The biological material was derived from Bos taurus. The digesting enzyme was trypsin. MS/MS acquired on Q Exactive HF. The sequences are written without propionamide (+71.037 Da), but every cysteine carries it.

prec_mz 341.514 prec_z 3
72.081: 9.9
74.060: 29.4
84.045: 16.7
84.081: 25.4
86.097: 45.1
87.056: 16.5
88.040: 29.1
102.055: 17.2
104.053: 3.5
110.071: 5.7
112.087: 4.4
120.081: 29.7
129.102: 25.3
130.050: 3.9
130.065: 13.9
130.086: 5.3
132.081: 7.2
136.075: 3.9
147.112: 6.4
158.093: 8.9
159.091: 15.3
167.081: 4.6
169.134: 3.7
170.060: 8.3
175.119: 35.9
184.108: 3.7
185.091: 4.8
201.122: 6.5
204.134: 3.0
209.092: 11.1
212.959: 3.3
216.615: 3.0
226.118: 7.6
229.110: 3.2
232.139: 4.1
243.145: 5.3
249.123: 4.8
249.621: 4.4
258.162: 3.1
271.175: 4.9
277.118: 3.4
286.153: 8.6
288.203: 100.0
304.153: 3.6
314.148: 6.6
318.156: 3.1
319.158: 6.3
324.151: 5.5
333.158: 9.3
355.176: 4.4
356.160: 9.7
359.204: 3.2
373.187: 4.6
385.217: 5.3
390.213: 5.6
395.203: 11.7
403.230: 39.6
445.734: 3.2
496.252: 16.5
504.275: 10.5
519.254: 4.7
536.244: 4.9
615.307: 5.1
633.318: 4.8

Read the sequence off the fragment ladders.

The precursor ion (m/z 341.514, charge 3+) has a neutral mass of 1021.520 Da.

From the C-terminus, the y series, with water plus one proton (19.018) as its origin:
y1 175.119: +156.101 = R
y2 288.203: +113.084 = L/I
y3 403.230: +115.027 = D
y4 504.275: +101.045 = T
y5 633.318: +129.043 = E
What is left from the last y ion to MH+: 389.21 = residues not identified by this step

b ladder as read from the N-terminus, with a proton (1.007) as the base:
b2 243.145: +242.138 = a gap, perhaps E + L/I, or K + N
b3 390.213: +147.068 = F
b4 519.254: +129.041 = E

Sequence with mass gaps: [gap 242.138]FETDLR. Any L could be I.

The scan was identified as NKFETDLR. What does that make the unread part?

242.138 Da is NK, whose residues add up to 242.138.
Calculated mass 1021.519 Da; observed 1021.520 Da.

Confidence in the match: 98%
Ion assignments: imm. T (74.06) | imm. E-H2O (84.05) | imm. K-NH3 (84.08) | imm. L/I (86.10) | a1 (87.06) | imm. D (88.04) | imm. E (102.06) | imm. R-NH3 (112.09) | imm. F (120.08) | y1-NH3 (158.09) | y1 (175.12) | b2-NH3 (226.12) | b2 (243.15) | FE-CO internal (249.12) | y2-NH3 (271.18) | FE internal (277.12) | y2 (288.20) | b3-NH3 (373.19) | y3-H2O (385.22) | b3 (390.21) | y3 (403.23) | y4 (504.28) | b4 (519.25) | y5-H2O (615.31) | y5 (633.32)